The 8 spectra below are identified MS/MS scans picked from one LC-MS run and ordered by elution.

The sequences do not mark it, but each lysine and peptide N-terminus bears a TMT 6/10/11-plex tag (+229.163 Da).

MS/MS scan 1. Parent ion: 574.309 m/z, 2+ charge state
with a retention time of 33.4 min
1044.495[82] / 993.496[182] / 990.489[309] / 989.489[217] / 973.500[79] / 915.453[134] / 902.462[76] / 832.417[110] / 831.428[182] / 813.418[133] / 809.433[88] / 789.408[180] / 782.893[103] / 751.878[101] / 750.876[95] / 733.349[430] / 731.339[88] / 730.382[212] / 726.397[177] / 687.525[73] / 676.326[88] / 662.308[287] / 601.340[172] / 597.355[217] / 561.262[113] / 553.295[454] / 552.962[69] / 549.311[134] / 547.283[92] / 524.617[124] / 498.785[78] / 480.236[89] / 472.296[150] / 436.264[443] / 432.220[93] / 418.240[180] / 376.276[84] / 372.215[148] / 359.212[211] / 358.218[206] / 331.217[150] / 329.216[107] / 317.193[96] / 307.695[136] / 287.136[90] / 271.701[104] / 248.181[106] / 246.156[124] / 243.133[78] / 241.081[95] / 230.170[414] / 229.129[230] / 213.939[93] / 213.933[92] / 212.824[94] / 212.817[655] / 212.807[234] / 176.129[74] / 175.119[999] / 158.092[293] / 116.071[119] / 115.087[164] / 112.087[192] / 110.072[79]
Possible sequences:
  ELEETAAR [99%]
Formula: C45[13C]4H83N12[15N]O18
Matched peaks:
175.119	y(1)
230.170	whole tag
158.092	y(1)-NH3
229.129	y(2)-NH3
730.382	b(4)
359.212	b(1)
112.087	immonium R-NH3
831.428	b(5)
789.408	y(7)
418.240	y(4)
601.340	b(3)
331.217	a(1)
472.296	b(2)
813.418	b(5)-H2O
246.156	y(2)
317.193	y(3)
547.283	y(5)
676.326	y(6)
973.500	b(7)
902.462	b(6)

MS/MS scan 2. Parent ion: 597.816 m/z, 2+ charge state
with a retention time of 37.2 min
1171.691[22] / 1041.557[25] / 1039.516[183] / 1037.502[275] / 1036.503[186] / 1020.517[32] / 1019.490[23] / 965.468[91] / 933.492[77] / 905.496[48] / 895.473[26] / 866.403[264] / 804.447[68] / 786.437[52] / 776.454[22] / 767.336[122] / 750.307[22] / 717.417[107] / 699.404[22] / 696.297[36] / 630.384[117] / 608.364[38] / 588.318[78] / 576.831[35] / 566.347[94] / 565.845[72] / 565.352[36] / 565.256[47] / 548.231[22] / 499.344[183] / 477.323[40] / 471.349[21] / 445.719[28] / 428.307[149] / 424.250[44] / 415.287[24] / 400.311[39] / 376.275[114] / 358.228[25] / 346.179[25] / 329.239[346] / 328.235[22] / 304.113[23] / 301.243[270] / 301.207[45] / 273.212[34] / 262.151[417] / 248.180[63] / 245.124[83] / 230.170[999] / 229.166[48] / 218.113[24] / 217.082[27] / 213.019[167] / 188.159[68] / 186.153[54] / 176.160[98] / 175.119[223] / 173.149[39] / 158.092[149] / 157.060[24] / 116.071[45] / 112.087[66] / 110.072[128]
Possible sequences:
  VVAMSSESR [99%]
Formula: C46[13C]4H88N13[15N]O17S
Matched peaks:
230.170	whole tag
262.151	y(2)
329.239	b(1)
301.243	a(1)
866.403	y(8)
175.119	y(1)
499.344	b(3)
158.092	y(1)-NH3
428.307	b(2)
767.336	y(7)
630.384	b(4)
717.417	b(5)
245.124	y(2)-NH3
933.492	b(7)
804.447	b(6)
112.087	immonium R-NH3
786.437	b(6)-H2O
905.496	a(7)
565.256	y(5)
400.311	a(2)
696.297	y(6)
1020.517	b(8)
217.082	int(SE)
304.113	int(SSE)
548.231	y(5)-NH3
776.454	a(6)
750.307	y(7)-NH3
699.404	b(5)-H2O
471.349	a(3)

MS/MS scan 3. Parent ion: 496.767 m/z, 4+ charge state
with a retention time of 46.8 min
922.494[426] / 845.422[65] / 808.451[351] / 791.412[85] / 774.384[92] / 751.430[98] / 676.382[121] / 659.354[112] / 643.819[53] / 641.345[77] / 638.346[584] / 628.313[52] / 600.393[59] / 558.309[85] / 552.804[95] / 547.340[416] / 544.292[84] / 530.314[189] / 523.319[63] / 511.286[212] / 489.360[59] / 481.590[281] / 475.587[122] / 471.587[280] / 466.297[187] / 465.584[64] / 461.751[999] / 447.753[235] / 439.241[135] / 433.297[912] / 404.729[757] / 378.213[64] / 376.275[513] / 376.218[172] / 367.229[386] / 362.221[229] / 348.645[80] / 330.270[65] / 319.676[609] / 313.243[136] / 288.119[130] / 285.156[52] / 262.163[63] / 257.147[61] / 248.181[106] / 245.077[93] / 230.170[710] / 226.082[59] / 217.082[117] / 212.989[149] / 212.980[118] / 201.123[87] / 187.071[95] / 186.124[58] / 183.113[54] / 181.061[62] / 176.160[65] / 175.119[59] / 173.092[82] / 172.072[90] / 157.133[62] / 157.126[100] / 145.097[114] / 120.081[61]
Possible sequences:
  HVGDLGNVTADENGK [99%]
Formula: C78[13C]8H140N22[15N]2O29
Matched peaks:
461.751	b(7)++
433.297	y(2)
404.729	b(6)++
230.170	whole tag
319.676	b(4)++
638.346	b(4)
376.275	y(1)
922.494	b(7)
547.340	y(3)
367.229	b(1)
808.451	b(6)
511.286	b(8)++
530.314	y(3)-NH3
466.297	b(2)
376.218	b(5)++
288.119	int(TAD)
676.382	y(4)
217.082	int(DE-CO)
145.097	int(TA-CO)
659.354	y(4)-NH3
751.430	b(5)
187.071	int(AD)
552.804	b(9)-H2O++
245.077	int(DE)
774.384	y(5)-NH3
172.072	int(GN)
201.123	int(VT)
791.412	y(5)
173.092	int(TA)
845.422	y(6)-NH3
262.163	b(3)++
523.319	b(3)
183.113	int(VT-H2O)
285.156	int(LGN)

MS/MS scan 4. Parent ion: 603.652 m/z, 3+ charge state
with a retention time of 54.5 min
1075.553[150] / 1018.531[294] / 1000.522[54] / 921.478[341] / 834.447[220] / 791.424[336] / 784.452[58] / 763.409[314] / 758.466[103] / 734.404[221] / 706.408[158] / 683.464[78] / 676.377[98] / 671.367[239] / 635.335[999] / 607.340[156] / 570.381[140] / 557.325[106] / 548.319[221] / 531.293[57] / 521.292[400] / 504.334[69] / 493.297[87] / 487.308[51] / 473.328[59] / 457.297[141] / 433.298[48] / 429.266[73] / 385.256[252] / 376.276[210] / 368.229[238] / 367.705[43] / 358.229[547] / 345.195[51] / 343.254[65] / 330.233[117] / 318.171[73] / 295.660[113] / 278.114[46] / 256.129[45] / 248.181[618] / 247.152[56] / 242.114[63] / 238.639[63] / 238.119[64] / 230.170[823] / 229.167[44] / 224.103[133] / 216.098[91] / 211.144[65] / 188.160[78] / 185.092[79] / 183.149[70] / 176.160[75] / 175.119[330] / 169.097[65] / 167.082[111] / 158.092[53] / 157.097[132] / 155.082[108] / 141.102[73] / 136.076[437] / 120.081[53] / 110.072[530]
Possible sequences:
  QYNVGPSASQYPLR [99%]
Formula: C78[13C]4H126N21[15N]O24
Matched peaks:
635.335	b(3)
230.170	whole tag
358.229	b(1)
136.076	immonium Y
521.292	b(2)
921.478	y(8)
791.424	b(5)
175.119	y(1)
763.409	y(6)
1018.531	y(9)
385.256	y(3)
368.229	y(3)-NH3
548.319	y(4)
734.404	b(4)
834.447	y(7)
706.408	a(4)
607.340	a(3)
1075.553	y(10)
224.103	int(GPS-H2O)
157.097	int(VG)
330.233	a(1)
167.082	int(PS-H2O)
155.082	int(GP)
676.377	y(5)
216.098	int(SQ)
493.297	a(2)
185.092	int(PS)
183.149	int(PL-CO)
211.144	int(PL)
238.119	int(PSA-H2O)
242.114	int(GPS)
531.293	y(4)-NH3
1000.522	y(9)-H2O
158.092	y(1)-NH3
278.114	int(YN)
256.129	int(PSA)

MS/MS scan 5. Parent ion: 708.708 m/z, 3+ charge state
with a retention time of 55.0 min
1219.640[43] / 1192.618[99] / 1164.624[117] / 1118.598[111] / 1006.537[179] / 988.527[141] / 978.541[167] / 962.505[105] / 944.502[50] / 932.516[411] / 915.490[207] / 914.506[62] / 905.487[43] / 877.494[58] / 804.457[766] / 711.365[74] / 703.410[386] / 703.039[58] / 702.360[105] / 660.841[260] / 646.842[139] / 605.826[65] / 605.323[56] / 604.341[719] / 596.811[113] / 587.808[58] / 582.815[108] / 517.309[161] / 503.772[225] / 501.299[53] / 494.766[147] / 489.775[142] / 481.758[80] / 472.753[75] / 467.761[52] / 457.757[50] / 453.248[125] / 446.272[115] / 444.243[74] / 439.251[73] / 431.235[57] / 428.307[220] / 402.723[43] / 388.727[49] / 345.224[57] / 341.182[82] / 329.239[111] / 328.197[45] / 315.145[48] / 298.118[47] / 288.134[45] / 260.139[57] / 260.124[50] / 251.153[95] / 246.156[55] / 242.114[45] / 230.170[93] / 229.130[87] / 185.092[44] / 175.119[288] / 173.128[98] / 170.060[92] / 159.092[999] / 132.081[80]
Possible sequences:
  RDTTTTTWQTVSATVAR [99%]
Formula: C87[13C]4H151N26[15N]O31
Matched peaks:
159.092	immonium W
604.341	y(6)
932.516	y(9)
175.119	y(1)
660.841	b(9)++
503.772	b(7)++
915.490	y(9)-NH3
1006.537	b(7)
978.541	a(7)
517.309	y(5)
494.766	b(7)-H2O++
988.527	b(7)-H2O
453.248	b(6)++
1164.624	a(8)
446.272	y(4)
596.811	b(8)++
1118.598	y(10)
702.360	b(10)-H2O++
1192.618	b(8)
251.153	b(2)++
230.170	whole tag
229.130	y(2)-NH3
444.243	b(6)-H2O++
711.365	b(10)++
914.506	y(9)-H2O
587.808	b(8)-H2O++
703.039	precursor-NH3+++
877.494	a(6)
345.224	y(3)
260.139	int(TW-CO)
246.156	y(2)
501.299	b(2)
260.124	int(SAT)
457.757	y(9)-H2O++
315.145	int(WQ)
288.134	int(TW)
242.114	int(SAT-H2O)
328.197	y(3)-NH3
905.487	b(6)
1219.640	y(11)
402.723	b(5)++

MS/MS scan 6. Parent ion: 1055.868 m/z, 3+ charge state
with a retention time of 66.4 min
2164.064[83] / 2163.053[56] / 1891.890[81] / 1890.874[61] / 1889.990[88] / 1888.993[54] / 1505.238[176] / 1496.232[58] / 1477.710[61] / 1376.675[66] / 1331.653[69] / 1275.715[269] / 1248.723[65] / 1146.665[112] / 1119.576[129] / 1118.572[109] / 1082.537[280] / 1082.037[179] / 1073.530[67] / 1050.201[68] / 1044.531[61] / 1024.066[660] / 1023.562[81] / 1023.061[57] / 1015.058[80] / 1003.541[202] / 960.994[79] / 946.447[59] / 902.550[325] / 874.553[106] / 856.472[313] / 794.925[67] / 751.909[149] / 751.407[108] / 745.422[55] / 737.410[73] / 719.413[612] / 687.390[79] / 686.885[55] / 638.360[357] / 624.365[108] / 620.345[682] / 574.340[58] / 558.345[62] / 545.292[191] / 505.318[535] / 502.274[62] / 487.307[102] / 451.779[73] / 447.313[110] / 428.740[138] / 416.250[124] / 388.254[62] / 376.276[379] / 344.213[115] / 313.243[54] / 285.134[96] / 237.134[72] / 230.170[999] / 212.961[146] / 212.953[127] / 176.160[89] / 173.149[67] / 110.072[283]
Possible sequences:
  WEKPFEPESTTEQDFHVDEK [99%]
Formula: C135[13C]12H216N29[15N]3O45
Matched peaks:
230.170	whole tag
620.345	y(3)
719.413	y(4)
505.318	y(2)
376.276	y(1)
638.360	b(6)++
902.550	b(3)
856.472	y(5)
110.072	immonium H
1082.537	b(14)++ 13C
1275.715	b(6)
1003.541	y(6)
545.292	b(2)
1082.037	b(14)++
751.909	b(8)++ 13C
428.740	y(5)++
1119.576	y(7) 13C
416.250	b(1)
1146.665	b(5)
1118.572	y(7)
751.407	b(8)++
874.553	a(3)
487.307	y(2)-H2O
285.134	int(FH)
2164.064	b(14) 13C
687.390	b(7)++ 13C
451.779	b(3)++
237.134	int(HV)
1050.201	precursor-NH3+++
794.925	b(9)++
1073.530	b(14)-NH3++
388.254	a(1)
502.274	y(6)++
2163.053	b(14)
686.885	b(7)++

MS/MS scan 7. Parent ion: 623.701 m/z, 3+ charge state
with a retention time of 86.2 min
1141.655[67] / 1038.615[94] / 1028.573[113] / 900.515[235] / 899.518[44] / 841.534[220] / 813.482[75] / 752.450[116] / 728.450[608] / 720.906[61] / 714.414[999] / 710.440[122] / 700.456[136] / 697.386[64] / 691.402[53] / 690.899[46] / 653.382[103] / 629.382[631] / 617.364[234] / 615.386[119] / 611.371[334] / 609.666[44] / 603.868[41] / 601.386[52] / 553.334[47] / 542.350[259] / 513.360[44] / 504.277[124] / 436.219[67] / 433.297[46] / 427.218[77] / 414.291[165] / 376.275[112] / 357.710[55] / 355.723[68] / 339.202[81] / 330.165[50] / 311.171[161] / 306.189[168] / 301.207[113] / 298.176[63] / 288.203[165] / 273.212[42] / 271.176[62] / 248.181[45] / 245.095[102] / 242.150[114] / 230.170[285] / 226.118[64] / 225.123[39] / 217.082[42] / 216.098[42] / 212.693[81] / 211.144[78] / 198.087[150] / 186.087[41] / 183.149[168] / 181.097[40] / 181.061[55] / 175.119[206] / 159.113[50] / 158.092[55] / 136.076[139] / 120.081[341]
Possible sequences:
  ALQSVLQSVPLSELR [99%]
Formula: C80[13C]4H146N21[15N]O25
Matched peaks:
714.414	y(6)
629.382	b(4)
728.450	b(5)
611.371	b(4)-H2O
230.170	whole tag
542.350	b(3)
900.515	y(8)
617.364	y(5)
841.534	b(6)
175.119	y(1)
183.149	int(PL-CO)
414.291	b(2)
288.203	y(2)
198.087	int(QS-H2O)
700.456	a(5)
504.277	y(4)
710.440	b(5)-H2O
242.150	int(LQ)
301.207	b(1)
1028.573	y(9)
1038.615	b(8)-H2O
211.144	int(PL)
427.218	int(PLSE)
813.482	y(7)
1141.655	y(10)
697.386	y(6)-NH3
298.176	int(PLS)
271.176	y(2)-NH3
158.092	y(1)-NH3
357.710	y(6)++
601.386	a(4)
330.165	int(LSE)
273.212	a(1)
217.082	int(SE)
216.098	int(QS)

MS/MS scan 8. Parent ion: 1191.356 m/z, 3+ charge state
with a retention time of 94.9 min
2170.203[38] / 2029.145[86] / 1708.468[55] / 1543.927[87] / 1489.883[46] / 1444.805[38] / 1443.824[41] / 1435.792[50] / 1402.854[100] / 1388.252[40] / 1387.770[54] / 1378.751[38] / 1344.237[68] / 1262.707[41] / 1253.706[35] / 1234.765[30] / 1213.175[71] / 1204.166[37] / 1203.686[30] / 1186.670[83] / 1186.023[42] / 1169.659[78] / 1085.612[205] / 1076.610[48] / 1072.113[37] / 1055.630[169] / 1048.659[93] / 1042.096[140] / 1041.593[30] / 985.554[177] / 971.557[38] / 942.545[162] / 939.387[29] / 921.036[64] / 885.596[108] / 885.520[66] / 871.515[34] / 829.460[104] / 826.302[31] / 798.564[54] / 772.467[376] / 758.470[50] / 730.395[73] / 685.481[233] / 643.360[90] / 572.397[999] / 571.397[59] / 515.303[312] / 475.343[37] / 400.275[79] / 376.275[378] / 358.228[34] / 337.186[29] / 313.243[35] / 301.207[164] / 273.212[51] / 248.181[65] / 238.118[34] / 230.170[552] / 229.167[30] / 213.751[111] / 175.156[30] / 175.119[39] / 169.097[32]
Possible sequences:
  AVDQSVLLMKPEAELSPASVYSLLPVK [99%]
Formula: C155[13C]12H278N33[15N]3O46S
Matched peaks:
572.397	y(3)
230.170	whole tag
376.275	y(1)
772.467	b(10)++
515.303	b(3)
685.481	y(4)
1085.612	b(16)++
985.554	b(14)++
1055.630	b(8)
301.207	b(1)
942.545	b(7)
1042.096	b(15)++
885.596	y(6)
829.460	b(6)
1402.854	y(11)
1048.659	y(7)
643.360	b(4)
1543.927	b(10)
2029.145	y(17)
1186.670	b(9)
400.275	b(2)
1169.659	b(18)++
730.395	b(5)
1213.175	b(19)++
1344.237	b(21)++
885.520	b(12)++
921.036	b(13)++
798.564	y(5)
273.212	a(1)
1435.792	b(23)-NH3++
1076.610	b(16)-H2O++
1489.883	y(12)
1262.707	b(20)++
1378.751	b(22)-H2O++
2170.203	b(16)
475.343	y(2)
1204.166	b(19)-H2O++
1253.706	b(20)-H2O++
169.097	int(PA)
1234.765	y(9)

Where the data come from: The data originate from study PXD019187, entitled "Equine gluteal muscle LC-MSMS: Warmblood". Sample species: Equus caballus. Sample conditions: strain: Warmblood; material: gluteus medius muscle; mixed groups: myofibrillar myopathy and control horses in one TMT10 set; extract: RIPA buffer protein extract, tryptic peptides. The protein sample was treated with trypsin for digestion. Data acquired on Q Exactive HF.